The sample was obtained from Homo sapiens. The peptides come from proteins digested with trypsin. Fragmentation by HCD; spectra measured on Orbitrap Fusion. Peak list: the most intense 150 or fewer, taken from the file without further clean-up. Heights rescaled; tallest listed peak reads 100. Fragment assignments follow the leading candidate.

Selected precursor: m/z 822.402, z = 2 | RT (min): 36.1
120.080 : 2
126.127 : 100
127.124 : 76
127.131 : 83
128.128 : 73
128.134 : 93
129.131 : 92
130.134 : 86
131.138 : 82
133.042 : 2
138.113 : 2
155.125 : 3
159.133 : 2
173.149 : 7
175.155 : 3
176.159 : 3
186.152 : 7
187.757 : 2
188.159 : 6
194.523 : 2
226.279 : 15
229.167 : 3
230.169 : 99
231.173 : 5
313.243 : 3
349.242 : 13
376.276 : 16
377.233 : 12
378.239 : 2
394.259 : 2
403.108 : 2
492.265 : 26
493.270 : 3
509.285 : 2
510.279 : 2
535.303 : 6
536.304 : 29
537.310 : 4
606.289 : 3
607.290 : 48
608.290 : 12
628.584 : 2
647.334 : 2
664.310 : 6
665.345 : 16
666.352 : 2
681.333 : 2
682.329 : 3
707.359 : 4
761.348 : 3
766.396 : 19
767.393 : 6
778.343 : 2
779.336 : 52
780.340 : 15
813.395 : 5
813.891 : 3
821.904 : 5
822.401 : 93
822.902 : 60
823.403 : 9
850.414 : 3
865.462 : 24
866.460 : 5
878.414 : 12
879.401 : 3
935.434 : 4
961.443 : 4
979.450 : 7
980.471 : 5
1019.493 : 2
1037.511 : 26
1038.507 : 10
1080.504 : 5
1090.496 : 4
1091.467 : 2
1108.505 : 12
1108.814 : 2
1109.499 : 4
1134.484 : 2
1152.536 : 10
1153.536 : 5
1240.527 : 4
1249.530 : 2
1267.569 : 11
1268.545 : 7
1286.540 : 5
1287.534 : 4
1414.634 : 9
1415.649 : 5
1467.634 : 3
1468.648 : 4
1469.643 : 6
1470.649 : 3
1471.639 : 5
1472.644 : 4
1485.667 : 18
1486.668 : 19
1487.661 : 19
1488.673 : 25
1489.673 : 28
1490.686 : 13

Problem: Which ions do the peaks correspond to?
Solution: y1+ +K(+229.16) 376.276, y2+ +C(+57.02) 536.304, y3+ +E 665.345, y4+ +T 766.396, y5+ +V 865.462, y6+ +D 980.471, y7+ +G 1037.511, y8+ +D 1152.536, y9+ +D 1267.569, b1+ +(+229.16)-F 377.233, b2+ +D 492.265, b3+ +D 607.290, b4+ +G 664.310, b5+ +D 779.336, b6+ +V 878.414, b7+ +T 979.450, b8+ +E 1108.505, b9+ +C(+57.02) 1268.545, y3-H2O+ 647.334, y7-H2O+ 1019.493, b7-H2O+ 961.443, b8-H2O+ 1090.496, a1+ 349.242, a6+ 850.414, a8+ 1080.504, a9+ 1240.527, prec-H2O++ 813.395, prec++ 822.401, DDGD internal 403.108, immonium F 120.080, immonium C(cam) 133.042, tag ion 230.169, reporter 126.127, reporter 127.124, reporter 127.131, reporter 128.128, reporter 128.134, reporter 129.131, reporter 130.134, reporter 131.138, tag ion isotope 231.173, b1+ isotope 378.239, b2+ isotope 493.270, y2+ isotope 537.310, b3+ isotope 608.290, y3+ isotope 666.352, y4+ isotope 767.393, b5+ isotope 780.340, prec-H2O++ isotope 813.891, prec++ isotope 822.902, prec++ 2nd isotope 823.403, y5+ isotope 866.460, y7+ isotope 1038.507, b8+ isotope 1109.499, y8+ isotope 1153.536

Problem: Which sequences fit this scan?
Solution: (+229.16)-FDDGDVTEC(+57.02)K(+229.16) (confident, 99%)

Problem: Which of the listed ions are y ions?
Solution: y1, y2, y3, y4, y5, y6, y7, y8 and y9.

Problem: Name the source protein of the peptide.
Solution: Ubiquitin carboxyl-terminal hydrolase 9X (USP9X, Q93008), residues 1900 to 1909 (not unique: other genes encoding it, 1).

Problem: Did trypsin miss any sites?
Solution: None.

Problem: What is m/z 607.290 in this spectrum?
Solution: The peak at m/z 607.290 is assigned to b3+, which represents the first 3 residues (FDD), charge 1+.